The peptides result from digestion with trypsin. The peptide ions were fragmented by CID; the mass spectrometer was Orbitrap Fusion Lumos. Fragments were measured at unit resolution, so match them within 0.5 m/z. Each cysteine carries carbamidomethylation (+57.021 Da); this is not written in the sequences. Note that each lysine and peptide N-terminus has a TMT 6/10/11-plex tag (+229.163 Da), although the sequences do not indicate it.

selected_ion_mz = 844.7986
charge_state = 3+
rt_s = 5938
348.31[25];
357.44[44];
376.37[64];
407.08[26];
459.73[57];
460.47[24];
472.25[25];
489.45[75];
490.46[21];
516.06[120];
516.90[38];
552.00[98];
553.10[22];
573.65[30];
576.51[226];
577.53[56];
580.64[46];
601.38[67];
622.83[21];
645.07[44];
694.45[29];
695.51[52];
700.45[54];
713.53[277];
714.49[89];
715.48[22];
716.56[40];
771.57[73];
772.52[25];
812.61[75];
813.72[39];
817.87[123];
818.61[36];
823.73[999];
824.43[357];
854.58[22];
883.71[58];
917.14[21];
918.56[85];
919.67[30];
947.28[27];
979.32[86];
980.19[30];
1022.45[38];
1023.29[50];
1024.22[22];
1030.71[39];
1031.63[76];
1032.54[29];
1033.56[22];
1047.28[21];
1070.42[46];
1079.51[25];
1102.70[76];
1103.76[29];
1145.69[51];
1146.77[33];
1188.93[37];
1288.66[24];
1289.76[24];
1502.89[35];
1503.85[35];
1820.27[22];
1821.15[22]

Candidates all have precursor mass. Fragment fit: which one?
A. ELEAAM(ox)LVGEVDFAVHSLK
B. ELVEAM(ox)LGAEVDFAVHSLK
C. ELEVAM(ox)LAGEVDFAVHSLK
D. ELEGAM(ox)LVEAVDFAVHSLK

ELEVAM(ox)LAGEVDFAVHSLK, labeled C. Ion types: b and y; matched: 23 for A, 25 for B, 28 for C and 22 for D.

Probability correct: 0.99
Peak annotations:
713.53 y4
576.51 y3
516.06 y7²⁺
552.00 b8²⁺
714.49 y4 iso1
979.32 b16²⁺
918.56 b6
1102.70 b8
1031.63 b7
812.61 y5
489.45 y2
771.57 b5
601.38 b3
376.37 y1
883.71 y6
577.53 y3 iso1
700.45 b4
695.51 y4-H2O
1145.69 y8
580.64 b9²⁺
357.44 y4²⁺
1030.71 y7
813.72 y5 iso1
1503.85 b12 iso1
1502.89 b12
1146.77 y8 iso1
919.67 b6 iso1
694.45 b11²⁺
1103.76 b8 iso1
1032.54 b7 iso1
772.52 b5 iso1
1288.66 b10
917.14 y15²⁺
490.46 y2 iso1